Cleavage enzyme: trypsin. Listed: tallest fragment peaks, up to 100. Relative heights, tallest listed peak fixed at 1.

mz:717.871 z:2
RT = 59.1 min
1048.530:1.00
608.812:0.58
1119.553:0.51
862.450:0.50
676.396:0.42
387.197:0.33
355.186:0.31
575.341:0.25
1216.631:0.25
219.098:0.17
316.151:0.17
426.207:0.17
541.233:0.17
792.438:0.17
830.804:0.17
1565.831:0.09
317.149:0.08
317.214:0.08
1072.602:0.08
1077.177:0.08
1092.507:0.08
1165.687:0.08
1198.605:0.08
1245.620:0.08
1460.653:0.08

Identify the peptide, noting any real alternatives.
AFPAWADTSILSR, near certain, 99%

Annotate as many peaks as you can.
| m/z | ion |
|---|---|
| 575.341 | y5+ |
| 676.396 | y6+ +T |
| 862.450 | y8+ +AD |
| 1048.530 | y9+ +W |
| 1119.553 | y10+ +A |
| 1216.631 | y11+ +P |
| 608.812 | y11++ |
| 387.197 | b4+ |
| 1198.605 | y11-H2O+ |
| 426.207 | PAWA internal |
| 541.233 | PAWAD internal |

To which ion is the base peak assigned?
Ion y9+ is the peak at m/z 1048.530: the last 9 residues (WADTSILSR), charge 1+.